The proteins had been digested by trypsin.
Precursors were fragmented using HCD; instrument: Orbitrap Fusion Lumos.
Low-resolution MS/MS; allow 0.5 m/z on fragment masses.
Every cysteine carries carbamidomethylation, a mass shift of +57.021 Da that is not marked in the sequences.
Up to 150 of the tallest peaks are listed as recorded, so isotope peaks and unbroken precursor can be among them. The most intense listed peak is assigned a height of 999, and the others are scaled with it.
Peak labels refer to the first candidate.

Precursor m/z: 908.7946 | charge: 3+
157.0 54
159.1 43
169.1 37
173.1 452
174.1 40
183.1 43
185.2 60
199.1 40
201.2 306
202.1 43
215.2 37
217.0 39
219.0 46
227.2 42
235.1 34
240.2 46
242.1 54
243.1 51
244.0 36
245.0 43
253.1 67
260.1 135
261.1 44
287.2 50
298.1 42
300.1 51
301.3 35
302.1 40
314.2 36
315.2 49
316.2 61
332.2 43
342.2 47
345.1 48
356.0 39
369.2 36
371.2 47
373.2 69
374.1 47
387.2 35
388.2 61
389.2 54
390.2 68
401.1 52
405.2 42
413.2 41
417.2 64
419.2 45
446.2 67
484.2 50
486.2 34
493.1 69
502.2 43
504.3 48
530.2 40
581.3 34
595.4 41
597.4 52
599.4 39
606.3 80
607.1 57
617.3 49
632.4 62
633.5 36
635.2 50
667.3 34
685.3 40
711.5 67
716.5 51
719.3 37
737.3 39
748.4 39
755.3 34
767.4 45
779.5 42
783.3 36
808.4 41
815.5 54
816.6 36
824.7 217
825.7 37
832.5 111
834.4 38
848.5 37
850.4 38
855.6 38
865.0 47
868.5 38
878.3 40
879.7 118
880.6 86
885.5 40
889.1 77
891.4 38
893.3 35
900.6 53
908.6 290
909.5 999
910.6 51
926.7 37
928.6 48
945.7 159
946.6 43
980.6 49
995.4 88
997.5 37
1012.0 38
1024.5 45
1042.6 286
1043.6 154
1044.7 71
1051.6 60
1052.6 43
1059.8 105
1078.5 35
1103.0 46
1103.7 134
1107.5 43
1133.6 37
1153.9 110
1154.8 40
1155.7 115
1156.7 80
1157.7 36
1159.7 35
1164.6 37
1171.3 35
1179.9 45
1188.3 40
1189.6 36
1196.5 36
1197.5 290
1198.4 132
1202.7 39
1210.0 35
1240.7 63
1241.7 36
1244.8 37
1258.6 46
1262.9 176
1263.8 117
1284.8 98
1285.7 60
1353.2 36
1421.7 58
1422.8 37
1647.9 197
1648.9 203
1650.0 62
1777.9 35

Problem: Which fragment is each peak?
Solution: y4 446.2, y5 632.4, y7 832.5, y9 1042.6, y10 1155.7, y11 1284.8, y12 1421.7, y12^2 711.5, y14 1647.9, y14^2 824.7, y15^2 889.1, y18^2 1059.8, y20^2 1153.9, y21^2 1197.5, y22^2 1262.9, b2 201.2, b3 332.2, b4 419.2, y3-H2O 371.2, y8-NH3 928.6, b2-H2O 183.1, b3-H2O 314.2, b21-H2O^2 1159.7, a2 173.1, y16^2 or y8 945.7, immonium W 159.1, y9 13C 1043.6, y10 13C 1156.7, y11 13C 1285.7, y12 13C 1422.8, y14 13C 1648.9

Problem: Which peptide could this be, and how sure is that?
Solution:
* SLMSTSEVLEPEHELPLSLWGEIK [secure]

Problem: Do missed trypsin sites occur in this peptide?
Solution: Missed cleavages: none.

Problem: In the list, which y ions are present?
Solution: y4, y5, y7, y9, y10, y11, y12, y14, y15, y18, y20, y21 and y22.

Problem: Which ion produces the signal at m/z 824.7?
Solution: mz=824.7; ion=y14^2; description=the last 14 residues (PEHELPLSLWGEIK), charge 2+

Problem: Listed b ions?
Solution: b2, b3 and b4.